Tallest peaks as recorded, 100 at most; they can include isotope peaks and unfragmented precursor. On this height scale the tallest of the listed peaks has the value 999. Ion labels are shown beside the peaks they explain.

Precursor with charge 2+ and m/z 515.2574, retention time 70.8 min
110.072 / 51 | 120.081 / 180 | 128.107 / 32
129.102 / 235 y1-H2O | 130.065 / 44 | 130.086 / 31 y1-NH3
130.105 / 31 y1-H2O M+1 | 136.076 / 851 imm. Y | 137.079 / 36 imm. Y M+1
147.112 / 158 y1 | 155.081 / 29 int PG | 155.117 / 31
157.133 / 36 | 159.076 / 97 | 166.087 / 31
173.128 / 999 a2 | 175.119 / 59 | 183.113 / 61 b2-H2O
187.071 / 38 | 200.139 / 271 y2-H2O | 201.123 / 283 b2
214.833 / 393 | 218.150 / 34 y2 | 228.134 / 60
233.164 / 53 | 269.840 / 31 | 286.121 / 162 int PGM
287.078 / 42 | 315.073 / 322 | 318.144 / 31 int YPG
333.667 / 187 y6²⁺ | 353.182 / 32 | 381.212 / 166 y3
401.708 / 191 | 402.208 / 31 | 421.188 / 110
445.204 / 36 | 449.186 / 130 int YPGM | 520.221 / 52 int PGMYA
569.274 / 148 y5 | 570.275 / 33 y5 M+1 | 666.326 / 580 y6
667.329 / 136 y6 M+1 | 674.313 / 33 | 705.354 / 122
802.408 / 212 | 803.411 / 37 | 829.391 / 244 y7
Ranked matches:
#1 SIYPGMYAK | 99%
Mods: none | Elemental formula: C48H72N10O13S | Calculated monoisotopic mass: 1028.5001 Da | Precursor mass error: +0.1 ppm | Matched intensity: 68% | Bonds covered: 6 of 8 | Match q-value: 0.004 | Observed mass: 1028.500 Da

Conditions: Metaproteogenomic study of filamentous chemosynthetic microbial biofilms at a shallow-water CO2/H2S gas vent, comparing a young biofilm (grown 4 days on glass slides) with an established filament community on rocks. One sample of each stage was analysed by label-free metaproteomics, with metagenomes used for protein identification. Sample conditions: organism: microbial mat metagenome (Epsilon- and Gammaproteobacteria); material: filamentous microbial biofilm; setting: shallow-water marine gas vent, about 3 m depth; extract: total protein, Laemmli buffer and urea, in-gel trypsin digest; method: label-free nanoLC-MS/MS, C18, Q Exactive HF, data-dependent acquisition. Protein digestion was performed with trypsin.